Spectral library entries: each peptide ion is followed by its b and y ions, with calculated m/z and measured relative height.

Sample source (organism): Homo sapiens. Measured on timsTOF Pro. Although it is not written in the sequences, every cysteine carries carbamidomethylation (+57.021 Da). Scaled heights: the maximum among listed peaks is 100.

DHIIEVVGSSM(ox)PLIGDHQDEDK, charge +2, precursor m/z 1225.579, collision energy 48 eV
366.1772 42 b3
391.1823 37 y3
479.2613 75 b4
608.3038 69 b5
707.3723 45 b6
771.3268 39 y6
806.4407 37 b7
863.4622 23 b8
943.3752 100 y8
1037.5262 20 b10
1056.4592 19 y9
1184.5616 37 b11
1266.5961 38 y11
1394.6985 20 b13

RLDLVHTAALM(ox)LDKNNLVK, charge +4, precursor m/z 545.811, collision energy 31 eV
246.1812 20 y2
270.1924 10 b2
294.1792 18 y5++
358.2267 17 y6++
359.2653 11 y3
367.7190 60 b6++
385.2194 100 b3
415.7402 8 y7++
418.2429 29 b7++
453.7614 49 b8++
472.2822 22 y8++
473.3082 22 y4
489.2800 82 b9++
498.3035 94 b4
545.7999 25 y9++
545.8220 18 b10++
587.3511 14 y5
597.3719 86 b5
602.3419 3 y10++
619.3397 12 b11++
675.8818 21 b12++
715.4461 11 y6
734.4308 11 b6
792.4323 7 y14++
797.4427 16 b14++
830.4730 34 y7
854.4642 15 b15++
906.5156 3 b8
943.5571 5 y8
977.5527 7 b9
1203.6765 17 y10

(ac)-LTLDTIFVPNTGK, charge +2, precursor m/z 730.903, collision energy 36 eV
419.2249 36 y4
485.2606 100 b4
516.2776 53 y5
586.3083 59 b5
615.3461 10 y6
699.3923 53 b6
762.4145 38 y7
875.4985 70 y8
976.5462 42 y9
1091.5731 41 y10
1204.6572 26 y11
1305.7050 48 y12

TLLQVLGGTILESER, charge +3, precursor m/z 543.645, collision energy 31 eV
215.1390 40 b2
304.1616 33 y2
328.2231 33 b3
391.1936 43 y3
456.2816 64 b4
520.2361 73 y4
555.3501 25 b5
633.3203 100 y5
668.4341 22 b6
746.4043 36 y6
782.4771 30 b8
883.5247 5 b9
961.4949 17 y9
1074.5790 11 y10
1173.6473 15 y11

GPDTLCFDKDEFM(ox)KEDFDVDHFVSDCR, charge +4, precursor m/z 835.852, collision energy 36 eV
270.1085 52 b3
371.1561 71 b4
460.7058 82 y7++
518.2192 88 y8++
537.2086 38 y4
567.7535 76 y9++
636.2770 100 y5
756.3146 44 y12++
783.3454 36 y6
1103.9508 24 b18++
1153.9701 55 y18++

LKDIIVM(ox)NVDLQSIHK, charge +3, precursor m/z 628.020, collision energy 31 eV
242.1863 22 b2
284.1717 66 y2
357.2133 45 b3
363.2189 68 y6++
397.2558 35 y3
420.7323 100 y7++
470.2973 69 b4
472.2677 60 b8++
484.2878 71 y4
579.3154 37 b10++
583.3813 39 b5
600.8057 74 y10++
612.3464 80 y5
635.8574 79 b11++
650.3399 77 y11++
682.4498 39 b6
706.8820 25 y12++
725.4304 33 y6
799.9448 49 b14++
820.9374 73 y14++
829.4852 11 b7
840.4574 53 y7
884.9849 54 y15++
939.5258 57 y8
943.5281 33 b8
1053.5687 41 y9
1157.6234 25 b10
1299.6726 24 y11

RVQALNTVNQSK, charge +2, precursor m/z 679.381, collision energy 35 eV
362.2034 100 y3
384.2354 12 b3
455.2725 26 b4
476.2463 36 y4
568.3566 16 b5
575.3148 31 y5
676.3624 41 y6
682.3995 23 b6
783.4471 51 b7
882.5156 28 b8
903.4894 25 y8
974.5266 14 y9
996.5585 24 b9
1124.6171 27 b10
1211.6492 28 b11

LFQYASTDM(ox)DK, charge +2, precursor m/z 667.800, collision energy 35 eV
261.1598 30 b2
389.2183 40 b3
409.1751 26 y3
524.2021 44 y4
552.2817 22 b4
625.2498 100 y5
710.3508 18 b6
712.2818 75 y6
783.3189 63 y7
946.3823 49 y8
1074.4408 20 y9
1221.5093 5 y10

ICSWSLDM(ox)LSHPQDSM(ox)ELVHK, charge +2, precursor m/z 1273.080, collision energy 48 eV
284.1717 95 y2
383.2401 71 y3
625.3668 100 y5
859.4342 63 y7
862.3763 76 b7

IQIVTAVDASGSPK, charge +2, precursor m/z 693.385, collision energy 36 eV
242.1499 72 b2
355.2340 84 b3
475.2511 32 y5
546.2882 62 y6
555.3501 100 b5
661.3151 91 y7
760.3835 56 y8
831.4207 11 y9
932.4683 61 y10
1031.5367 45 y11
1144.6208 25 y12

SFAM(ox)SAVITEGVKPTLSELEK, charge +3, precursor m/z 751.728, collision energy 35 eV
235.1077 56 b2
306.1448 32 b3
453.1802 55 b4
522.8004 65 y9++
540.2123 60 b5
611.2494 33 b6
710.3178 33 b7
772.4325 36 y14++
857.4853 100 y16++
901.0013 73 y17++
916.4986 14 y8
974.5190 57 y18++
1010.0375 66 y19++
1044.5935 11 y9

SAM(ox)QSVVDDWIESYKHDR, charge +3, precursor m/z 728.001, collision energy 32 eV
306.1118 9 b3
359.6852 75 y5++
427.2048 87 y3
434.1704 17 b4
467.7225 54 y7++
521.2025 45 b5
524.2645 77 y8++
555.2997 66 y4
617.3042 60 y9++
620.2708 34 b6
674.8177 66 y10++
718.3631 31 y5
719.3392 22 b7
732.3311 82 y11++
781.8654 98 y12++
805.3951 55 y6
831.3995 86 y13++
834.3662 30 b8
874.9155 59 y14++
934.4377 55 y7
938.9448 85 y15++
949.3931 37 b9
1004.4413 42 b17++
1012.4625 37 y16++
1047.5217 100 y8
1047.9811 53 y17++
1233.6011 38 y9
1348.6281 20 y10
1463.6550 69 y11
1464.6311 8 b13
1627.6945 31 b14

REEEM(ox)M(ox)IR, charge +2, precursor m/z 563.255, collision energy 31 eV
286.1510 33 b2
288.2030 23 y2
415.1936 81 b3
435.2384 33 y3
544.2361 100 b4
582.2738 19 y4
691.2715 33 b5
711.3164 24 y5
838.3069 19 b6
840.3590 20 y6
951.3911 27 b7
969.4016 28 y7

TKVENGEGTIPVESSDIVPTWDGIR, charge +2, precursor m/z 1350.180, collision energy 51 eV
345.2245 89 y3
460.2514 70 y4
572.3038 59 b5
646.3307 66 y5
758.3679 100 b7
844.4312 76 y7
1029.5211 63 b10